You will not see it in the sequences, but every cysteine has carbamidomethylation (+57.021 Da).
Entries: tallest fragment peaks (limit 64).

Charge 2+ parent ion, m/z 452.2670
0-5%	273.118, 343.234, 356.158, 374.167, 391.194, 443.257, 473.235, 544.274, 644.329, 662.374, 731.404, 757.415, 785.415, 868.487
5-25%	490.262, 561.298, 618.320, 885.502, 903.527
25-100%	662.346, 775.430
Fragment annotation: {"391.19": "y3+ +TDR", "490.26": "y4+ +V", "561.30": "y5+ +A", "662.35": "y6+ +T", "775.43": "y7+ +I", "343.23": "b3+ +KIT", "273.12": "y2-NH3+", "374.17": "y3-NH3+", "473.24": "y4-NH3+", "544.27": "y5-NH3+", "644.33": "y6-H2O+", "757.42": "y7-H2O+", "443.26": "parent-H2O++", "903.53": "parent+"}
Leading candidate: KITAVTDR
ID confidence: near certain, 99%
PTMs: none
Share of listed intensity explained: 89%
Bonds covered: 5 of 7
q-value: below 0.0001
Order not shown by the fragments: T6-R8

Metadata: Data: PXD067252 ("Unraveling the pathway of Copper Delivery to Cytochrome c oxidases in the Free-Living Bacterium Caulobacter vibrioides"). Sampled organism(s): Caulobacter vibrioides NA1000. Sample details: strain: NA1000; material: whole cells. The protein sample was treated with trypsin for digestion. Instrument for these spectra: timsTOF Pro.